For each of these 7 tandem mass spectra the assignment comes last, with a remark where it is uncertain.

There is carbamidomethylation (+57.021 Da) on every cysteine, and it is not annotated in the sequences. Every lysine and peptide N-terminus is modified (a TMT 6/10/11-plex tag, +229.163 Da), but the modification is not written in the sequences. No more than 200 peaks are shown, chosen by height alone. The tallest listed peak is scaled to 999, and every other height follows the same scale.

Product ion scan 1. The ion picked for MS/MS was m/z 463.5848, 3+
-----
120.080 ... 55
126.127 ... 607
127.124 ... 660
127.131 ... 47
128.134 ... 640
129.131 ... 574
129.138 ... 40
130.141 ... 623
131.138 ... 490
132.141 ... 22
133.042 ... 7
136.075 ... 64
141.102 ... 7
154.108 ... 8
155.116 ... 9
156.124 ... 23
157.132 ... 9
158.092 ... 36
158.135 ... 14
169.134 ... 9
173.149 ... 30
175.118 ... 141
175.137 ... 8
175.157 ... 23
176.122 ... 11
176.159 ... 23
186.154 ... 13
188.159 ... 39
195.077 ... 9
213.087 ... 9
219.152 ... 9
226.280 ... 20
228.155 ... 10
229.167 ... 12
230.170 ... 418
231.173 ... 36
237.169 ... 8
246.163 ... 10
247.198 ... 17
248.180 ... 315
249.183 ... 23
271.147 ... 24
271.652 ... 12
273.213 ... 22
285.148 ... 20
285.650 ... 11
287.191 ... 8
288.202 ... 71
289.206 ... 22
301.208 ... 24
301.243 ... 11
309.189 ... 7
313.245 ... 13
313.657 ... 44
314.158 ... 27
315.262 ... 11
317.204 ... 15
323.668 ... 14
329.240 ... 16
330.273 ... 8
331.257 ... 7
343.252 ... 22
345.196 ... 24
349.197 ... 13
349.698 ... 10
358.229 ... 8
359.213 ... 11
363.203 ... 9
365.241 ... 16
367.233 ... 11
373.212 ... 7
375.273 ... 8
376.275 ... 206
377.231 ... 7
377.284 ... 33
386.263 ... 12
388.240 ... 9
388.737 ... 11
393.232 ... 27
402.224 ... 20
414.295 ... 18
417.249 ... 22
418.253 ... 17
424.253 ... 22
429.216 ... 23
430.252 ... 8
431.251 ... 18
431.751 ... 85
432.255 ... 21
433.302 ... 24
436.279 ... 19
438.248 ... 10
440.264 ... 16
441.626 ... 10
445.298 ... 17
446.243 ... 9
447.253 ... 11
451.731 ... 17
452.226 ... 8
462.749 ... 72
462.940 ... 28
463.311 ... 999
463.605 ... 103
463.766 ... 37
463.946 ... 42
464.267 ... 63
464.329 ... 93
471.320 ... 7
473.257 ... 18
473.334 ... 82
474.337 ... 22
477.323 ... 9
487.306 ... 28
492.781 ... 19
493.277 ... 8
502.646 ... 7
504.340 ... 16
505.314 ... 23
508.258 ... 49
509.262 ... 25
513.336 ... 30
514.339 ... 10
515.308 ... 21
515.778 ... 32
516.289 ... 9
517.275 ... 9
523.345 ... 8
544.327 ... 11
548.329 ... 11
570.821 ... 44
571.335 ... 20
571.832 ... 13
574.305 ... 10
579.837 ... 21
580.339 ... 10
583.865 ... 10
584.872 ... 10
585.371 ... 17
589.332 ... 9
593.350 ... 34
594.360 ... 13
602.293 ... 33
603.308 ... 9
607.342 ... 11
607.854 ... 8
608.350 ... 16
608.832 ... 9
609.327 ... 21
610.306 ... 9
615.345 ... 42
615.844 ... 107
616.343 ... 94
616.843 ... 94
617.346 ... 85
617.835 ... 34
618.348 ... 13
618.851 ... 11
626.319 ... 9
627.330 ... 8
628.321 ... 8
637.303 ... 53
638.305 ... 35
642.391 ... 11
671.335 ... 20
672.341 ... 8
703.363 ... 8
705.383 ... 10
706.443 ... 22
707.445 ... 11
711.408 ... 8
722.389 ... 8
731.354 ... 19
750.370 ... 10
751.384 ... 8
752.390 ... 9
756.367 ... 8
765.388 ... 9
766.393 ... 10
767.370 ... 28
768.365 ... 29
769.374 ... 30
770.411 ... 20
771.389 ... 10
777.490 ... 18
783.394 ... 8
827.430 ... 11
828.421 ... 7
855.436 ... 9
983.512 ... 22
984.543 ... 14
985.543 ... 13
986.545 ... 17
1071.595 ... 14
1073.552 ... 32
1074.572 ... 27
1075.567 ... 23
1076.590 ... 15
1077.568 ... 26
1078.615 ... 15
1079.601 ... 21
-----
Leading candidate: no reliable match

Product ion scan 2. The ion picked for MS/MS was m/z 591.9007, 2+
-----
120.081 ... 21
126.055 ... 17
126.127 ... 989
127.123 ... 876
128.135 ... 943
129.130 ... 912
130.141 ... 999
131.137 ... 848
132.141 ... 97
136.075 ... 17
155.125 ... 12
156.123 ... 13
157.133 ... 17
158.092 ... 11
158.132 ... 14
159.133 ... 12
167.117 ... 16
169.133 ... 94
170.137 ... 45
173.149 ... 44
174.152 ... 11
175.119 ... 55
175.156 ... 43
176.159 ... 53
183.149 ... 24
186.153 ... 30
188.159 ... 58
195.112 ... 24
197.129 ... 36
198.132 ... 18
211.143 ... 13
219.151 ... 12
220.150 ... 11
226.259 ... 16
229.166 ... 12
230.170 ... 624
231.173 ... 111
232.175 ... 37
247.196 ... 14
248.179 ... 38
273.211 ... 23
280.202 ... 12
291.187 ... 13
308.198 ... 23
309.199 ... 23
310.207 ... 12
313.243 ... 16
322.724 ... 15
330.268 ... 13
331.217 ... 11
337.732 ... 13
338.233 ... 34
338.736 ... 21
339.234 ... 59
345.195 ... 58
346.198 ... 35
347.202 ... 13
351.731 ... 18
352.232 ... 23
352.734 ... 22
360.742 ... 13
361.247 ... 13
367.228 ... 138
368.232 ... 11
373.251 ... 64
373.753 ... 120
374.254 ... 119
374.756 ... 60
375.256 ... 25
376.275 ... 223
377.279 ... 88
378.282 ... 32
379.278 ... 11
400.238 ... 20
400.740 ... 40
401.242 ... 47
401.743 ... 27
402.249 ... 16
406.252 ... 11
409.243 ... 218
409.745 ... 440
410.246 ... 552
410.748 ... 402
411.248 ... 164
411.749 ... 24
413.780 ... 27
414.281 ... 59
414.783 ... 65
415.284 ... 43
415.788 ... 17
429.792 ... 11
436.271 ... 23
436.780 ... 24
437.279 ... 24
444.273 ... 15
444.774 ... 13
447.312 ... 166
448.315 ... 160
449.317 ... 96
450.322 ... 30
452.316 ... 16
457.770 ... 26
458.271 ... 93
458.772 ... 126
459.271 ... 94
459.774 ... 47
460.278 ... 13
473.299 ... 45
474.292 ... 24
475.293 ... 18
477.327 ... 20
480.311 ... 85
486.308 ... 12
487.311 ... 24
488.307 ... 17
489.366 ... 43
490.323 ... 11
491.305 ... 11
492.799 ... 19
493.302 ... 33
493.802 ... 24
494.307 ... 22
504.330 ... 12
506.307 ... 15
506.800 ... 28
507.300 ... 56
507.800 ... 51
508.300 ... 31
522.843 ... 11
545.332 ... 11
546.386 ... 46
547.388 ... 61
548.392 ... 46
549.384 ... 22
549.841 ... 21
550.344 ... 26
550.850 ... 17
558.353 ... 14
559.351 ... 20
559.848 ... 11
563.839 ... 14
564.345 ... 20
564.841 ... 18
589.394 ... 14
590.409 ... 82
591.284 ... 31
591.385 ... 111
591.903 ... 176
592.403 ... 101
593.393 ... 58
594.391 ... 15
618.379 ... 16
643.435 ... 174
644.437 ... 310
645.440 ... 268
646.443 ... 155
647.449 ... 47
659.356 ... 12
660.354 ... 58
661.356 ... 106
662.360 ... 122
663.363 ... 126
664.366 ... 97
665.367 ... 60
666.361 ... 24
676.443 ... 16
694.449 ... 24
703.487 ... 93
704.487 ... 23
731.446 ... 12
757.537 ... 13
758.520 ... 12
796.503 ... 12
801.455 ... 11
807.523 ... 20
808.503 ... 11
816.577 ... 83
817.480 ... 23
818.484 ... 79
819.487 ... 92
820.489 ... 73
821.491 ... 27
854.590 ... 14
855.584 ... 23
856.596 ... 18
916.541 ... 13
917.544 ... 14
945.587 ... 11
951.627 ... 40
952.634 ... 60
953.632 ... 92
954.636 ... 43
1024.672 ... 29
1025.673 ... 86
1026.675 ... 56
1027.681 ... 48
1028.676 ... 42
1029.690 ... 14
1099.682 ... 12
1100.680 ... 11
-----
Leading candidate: none found

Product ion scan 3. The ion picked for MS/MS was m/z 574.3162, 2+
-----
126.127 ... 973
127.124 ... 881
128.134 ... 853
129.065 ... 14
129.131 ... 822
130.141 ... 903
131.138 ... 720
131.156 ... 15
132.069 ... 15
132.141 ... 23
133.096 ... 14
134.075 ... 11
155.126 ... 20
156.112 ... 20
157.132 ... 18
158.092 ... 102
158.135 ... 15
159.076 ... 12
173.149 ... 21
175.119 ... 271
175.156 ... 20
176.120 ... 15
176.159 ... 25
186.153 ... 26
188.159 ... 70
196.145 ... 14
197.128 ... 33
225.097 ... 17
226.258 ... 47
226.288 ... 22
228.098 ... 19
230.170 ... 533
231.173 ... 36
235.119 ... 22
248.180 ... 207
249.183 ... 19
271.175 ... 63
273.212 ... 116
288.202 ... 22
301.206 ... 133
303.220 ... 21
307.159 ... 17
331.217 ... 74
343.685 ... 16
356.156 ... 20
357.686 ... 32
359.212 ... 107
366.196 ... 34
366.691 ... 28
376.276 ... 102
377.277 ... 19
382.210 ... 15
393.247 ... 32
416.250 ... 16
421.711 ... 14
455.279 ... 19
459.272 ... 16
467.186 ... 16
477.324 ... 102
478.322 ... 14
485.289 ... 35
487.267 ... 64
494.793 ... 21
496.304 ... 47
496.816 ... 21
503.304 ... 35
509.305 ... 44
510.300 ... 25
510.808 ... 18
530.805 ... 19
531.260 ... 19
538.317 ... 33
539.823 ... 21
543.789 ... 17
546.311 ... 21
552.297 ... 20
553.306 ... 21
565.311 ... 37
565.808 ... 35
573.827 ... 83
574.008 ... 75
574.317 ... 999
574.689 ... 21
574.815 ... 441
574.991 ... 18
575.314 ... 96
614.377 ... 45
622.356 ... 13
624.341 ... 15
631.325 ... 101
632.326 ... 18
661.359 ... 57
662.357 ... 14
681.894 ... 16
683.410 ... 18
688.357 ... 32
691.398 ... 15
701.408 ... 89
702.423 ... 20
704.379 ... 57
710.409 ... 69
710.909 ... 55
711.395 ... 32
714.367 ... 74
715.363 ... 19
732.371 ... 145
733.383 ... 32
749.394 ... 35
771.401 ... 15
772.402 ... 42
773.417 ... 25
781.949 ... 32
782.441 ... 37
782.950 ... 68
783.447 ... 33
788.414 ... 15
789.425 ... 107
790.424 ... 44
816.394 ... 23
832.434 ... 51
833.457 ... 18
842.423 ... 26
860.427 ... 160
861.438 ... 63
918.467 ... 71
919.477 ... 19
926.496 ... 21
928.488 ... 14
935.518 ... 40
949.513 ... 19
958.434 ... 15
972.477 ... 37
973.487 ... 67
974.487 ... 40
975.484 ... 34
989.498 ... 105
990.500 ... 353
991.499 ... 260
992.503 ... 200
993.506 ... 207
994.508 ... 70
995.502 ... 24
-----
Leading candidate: EQSGTQIR [more likely than not]
Annotated peaks: 126.127 reporter, 127.124 reporter, 128.134 reporter, 129.131 reporter, 130.141 reporter, 131.138 reporter, 132.141 reporter iso1, 158.092 y1-NH3, 175.119 y1, 176.120 y1 iso1, 230.170 whole tag, 231.173 whole tag iso1, 271.175 y2-NH3, 288.202 y2, 331.217 a1, 359.212 b1, 459.272 a2, 487.267 b2, 546.311 a3, 565.311 prec-H2O++, 565.808 prec-H2O++ iso1, 574.317 prec++, 574.815 prec++ iso1, 575.314 prec++ iso2, 631.325 b4, 632.326 b4 iso1, 661.359 y6, 662.357 y6 iso1, 704.379 a5, 714.367 b5-H2O, 732.371 b5, 771.401 y7-H2O, 772.402 y7-NH3, 789.425 y7, 790.424 y7 iso1, 832.434 a6, 842.423 b6-H2O, 860.427 b6

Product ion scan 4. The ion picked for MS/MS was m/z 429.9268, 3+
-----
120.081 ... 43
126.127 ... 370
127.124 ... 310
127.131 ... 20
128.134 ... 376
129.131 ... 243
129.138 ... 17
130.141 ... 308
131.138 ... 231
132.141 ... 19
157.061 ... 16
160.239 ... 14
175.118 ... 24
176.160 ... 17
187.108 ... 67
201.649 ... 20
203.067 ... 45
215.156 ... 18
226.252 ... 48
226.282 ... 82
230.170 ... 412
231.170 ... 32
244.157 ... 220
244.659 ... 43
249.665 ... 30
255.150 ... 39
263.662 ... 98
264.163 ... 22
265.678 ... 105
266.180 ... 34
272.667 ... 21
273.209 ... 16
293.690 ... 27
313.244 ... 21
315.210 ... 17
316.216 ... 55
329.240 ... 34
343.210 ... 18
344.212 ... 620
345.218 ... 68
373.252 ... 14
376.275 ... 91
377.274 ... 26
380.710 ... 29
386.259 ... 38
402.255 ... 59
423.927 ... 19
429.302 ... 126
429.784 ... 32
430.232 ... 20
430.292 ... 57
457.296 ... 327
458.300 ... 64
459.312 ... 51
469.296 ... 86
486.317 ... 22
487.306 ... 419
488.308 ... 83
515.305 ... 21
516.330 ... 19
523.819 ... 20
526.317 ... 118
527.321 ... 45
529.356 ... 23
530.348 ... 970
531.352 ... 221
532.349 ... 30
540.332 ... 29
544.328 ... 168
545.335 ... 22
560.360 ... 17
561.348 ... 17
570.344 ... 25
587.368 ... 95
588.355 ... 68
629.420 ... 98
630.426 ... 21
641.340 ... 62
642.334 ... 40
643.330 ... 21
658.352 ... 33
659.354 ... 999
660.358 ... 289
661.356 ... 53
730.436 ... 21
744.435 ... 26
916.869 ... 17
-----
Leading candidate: VQSSLGGRVR [about even]
Annotated peaks: 126.127 reporter, 127.124 reporter, 127.131 reporter, 128.134 reporter, 129.131 reporter, 129.138 reporter, 130.141 reporter, 131.138 reporter, 132.141 reporter iso1, 175.118 y1, 230.170 whole tag, 231.170 whole tag iso1, 244.157 y4++, 244.659 y4++ iso1, 272.667 y5++, 329.240 b1, 423.927 prec-H2O+++, 457.296 b2, 458.300 b2 iso1, 469.296 y4-H2O, 487.306 y4, 488.308 y4 iso1, 516.330 a3, 526.317 b3-H2O, 527.321 b3-H2O iso1, 544.328 b3, 545.335 b3 iso1, 744.435 b5

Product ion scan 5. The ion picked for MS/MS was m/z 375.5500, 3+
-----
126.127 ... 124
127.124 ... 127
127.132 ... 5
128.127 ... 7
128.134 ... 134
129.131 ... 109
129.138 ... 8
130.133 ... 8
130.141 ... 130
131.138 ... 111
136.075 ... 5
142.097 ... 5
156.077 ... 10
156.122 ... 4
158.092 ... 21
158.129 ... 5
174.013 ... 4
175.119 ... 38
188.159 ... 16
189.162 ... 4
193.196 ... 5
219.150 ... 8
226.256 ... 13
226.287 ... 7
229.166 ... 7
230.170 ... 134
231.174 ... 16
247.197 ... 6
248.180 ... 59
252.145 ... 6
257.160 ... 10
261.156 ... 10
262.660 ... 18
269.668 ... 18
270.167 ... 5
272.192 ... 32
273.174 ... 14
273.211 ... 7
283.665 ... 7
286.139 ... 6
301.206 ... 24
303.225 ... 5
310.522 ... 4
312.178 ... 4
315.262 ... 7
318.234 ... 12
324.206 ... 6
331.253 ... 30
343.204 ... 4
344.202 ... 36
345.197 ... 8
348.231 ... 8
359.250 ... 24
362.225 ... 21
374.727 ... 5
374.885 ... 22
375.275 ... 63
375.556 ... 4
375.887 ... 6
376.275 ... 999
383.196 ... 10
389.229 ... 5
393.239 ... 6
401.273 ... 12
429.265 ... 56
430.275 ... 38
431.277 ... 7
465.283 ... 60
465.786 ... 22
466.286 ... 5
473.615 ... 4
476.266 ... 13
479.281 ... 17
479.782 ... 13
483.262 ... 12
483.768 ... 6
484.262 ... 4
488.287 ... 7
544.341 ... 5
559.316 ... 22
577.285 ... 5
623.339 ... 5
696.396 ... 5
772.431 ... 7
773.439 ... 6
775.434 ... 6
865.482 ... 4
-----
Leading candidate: AQHEGVVR [more likely than not]
Annotated peaks: 126.127 reporter, 127.124 reporter, 127.132 reporter, 128.127 reporter, 128.134 reporter, 129.131 reporter, 129.138 reporter, 130.133 reporter, 130.141 reporter, 131.138 reporter, 158.092 y1-NH3, 175.119 y1, 230.170 whole tag, 231.174 whole tag iso1, 257.160 y2-NH3, 273.211 a1, 283.665 b3++, 286.139 EGV internal, 301.206 b1, 401.273 a2, 429.265 b2, 430.275 y4, 431.277 y4 iso1, 559.316 y5

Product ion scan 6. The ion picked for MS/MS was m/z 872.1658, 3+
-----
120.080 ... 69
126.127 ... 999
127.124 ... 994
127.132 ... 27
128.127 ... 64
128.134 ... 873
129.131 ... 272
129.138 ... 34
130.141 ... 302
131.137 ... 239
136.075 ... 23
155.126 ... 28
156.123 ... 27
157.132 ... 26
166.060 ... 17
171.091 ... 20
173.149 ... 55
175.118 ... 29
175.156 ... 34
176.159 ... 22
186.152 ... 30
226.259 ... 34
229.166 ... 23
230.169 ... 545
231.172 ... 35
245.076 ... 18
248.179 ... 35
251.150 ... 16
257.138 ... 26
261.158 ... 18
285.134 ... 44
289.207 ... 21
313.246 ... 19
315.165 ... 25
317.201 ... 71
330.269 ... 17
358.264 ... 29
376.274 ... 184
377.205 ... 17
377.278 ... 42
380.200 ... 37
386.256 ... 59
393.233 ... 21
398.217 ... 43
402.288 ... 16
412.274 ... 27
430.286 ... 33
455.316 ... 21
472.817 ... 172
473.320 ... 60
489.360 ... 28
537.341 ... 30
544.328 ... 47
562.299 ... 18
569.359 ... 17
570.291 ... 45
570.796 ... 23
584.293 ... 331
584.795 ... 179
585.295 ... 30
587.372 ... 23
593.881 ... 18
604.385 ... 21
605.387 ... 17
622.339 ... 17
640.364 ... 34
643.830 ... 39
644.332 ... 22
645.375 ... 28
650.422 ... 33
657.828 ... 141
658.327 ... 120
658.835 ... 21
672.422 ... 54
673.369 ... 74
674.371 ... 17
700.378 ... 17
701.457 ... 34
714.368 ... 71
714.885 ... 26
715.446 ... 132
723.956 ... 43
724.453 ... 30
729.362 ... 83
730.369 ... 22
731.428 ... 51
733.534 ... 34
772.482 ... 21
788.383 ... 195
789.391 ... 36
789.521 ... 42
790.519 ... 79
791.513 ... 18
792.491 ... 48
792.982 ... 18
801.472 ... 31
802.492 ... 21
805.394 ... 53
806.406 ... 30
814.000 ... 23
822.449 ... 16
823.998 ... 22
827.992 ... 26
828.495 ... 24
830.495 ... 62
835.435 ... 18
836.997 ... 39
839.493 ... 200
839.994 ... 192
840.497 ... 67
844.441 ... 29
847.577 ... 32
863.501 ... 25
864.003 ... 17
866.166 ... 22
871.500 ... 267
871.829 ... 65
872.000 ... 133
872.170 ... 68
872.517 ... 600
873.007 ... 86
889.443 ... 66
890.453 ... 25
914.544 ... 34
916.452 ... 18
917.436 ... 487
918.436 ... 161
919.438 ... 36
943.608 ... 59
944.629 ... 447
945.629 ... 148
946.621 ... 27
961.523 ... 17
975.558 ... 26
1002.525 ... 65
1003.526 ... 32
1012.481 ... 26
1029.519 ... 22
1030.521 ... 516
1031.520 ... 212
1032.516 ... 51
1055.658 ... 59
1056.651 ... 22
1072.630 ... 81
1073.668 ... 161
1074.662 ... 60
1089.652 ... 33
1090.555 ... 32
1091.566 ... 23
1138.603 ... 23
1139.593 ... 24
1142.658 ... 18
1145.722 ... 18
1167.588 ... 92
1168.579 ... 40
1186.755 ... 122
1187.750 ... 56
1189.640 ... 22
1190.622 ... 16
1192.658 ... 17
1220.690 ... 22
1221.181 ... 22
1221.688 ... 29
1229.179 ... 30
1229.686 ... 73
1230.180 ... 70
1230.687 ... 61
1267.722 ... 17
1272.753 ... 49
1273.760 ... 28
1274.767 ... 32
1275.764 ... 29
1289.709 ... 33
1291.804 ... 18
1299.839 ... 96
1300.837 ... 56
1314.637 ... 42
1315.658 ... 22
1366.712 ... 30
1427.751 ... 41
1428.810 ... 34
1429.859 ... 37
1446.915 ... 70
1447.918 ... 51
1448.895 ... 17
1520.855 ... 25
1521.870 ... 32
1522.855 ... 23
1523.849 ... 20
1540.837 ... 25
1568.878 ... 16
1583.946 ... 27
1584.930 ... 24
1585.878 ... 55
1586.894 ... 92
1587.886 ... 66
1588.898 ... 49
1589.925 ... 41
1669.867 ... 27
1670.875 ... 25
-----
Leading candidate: not identified

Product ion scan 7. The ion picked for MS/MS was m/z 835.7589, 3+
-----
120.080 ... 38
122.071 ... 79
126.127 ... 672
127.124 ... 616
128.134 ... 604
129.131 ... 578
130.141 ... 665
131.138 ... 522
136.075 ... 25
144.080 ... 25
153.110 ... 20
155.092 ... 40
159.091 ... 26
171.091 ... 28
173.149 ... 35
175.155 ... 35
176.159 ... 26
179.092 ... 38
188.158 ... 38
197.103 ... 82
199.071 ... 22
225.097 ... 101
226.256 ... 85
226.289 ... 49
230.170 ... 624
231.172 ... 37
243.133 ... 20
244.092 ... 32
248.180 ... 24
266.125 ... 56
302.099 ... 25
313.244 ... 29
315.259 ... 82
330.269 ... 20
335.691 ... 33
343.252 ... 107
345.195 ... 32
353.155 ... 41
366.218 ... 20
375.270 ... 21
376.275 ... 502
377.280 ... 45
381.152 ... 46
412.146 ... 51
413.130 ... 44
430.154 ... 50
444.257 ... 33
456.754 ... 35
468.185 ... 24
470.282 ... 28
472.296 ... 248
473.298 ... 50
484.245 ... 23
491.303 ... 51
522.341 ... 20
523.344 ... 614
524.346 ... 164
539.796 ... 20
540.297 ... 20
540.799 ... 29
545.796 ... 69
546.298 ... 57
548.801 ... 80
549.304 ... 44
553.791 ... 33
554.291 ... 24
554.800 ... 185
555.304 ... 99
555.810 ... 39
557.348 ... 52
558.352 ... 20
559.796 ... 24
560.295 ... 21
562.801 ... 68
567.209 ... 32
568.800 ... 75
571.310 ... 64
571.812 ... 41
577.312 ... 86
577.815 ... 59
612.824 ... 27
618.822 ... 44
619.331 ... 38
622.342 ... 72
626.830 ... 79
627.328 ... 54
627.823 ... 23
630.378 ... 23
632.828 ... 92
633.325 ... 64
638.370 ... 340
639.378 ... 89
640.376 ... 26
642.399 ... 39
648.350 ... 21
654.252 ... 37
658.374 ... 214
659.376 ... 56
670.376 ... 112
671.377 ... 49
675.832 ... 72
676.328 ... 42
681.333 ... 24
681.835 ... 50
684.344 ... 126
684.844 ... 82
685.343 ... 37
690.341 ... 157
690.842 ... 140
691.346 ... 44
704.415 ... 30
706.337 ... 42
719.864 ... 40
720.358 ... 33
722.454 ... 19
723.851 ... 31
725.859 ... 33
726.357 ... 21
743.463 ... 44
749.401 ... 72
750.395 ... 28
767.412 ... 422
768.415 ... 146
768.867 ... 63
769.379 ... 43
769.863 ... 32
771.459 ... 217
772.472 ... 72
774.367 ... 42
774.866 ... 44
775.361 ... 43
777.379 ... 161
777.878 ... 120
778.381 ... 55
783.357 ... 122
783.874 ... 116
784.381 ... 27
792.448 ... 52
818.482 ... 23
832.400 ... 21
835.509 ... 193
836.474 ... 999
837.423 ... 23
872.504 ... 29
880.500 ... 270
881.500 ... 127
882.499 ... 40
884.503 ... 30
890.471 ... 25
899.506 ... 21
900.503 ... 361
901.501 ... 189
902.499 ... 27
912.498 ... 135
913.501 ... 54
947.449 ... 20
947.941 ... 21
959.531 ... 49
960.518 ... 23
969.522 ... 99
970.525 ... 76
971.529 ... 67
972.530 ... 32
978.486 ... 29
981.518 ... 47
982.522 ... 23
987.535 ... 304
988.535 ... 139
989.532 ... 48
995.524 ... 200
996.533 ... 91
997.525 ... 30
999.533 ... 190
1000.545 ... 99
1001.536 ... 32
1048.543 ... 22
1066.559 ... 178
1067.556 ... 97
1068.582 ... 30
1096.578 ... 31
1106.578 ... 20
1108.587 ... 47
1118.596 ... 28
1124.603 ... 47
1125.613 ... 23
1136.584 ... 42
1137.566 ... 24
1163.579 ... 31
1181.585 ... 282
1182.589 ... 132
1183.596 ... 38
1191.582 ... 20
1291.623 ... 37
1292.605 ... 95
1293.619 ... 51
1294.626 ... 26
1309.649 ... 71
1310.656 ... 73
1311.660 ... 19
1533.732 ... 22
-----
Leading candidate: no confident match

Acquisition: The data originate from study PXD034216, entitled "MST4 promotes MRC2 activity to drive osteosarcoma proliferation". Origin (species): Homo sapiens. The study examines how the kinase MST4 drives osteosarcoma cell proliferation. SaOS-2 osteosarcoma cells overexpressing MST4 were compared with empty-vector control cells (three dish replicates each) by TMT-labelled quantitative proteomics, with follow-up PRM validation and siRNA knockdown of candidate proteins. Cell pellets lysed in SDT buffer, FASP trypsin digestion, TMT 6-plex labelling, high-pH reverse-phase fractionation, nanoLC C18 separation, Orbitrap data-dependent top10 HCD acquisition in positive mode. Recorded for this sample: strain: SaOS-2; material: osteosarcoma cells; tmt mix: MST4 overexpression and empty vector control, three replicates each. The protease here was trypsin. How were the spectra acquired? On Orbitrap Fusion, using HCD.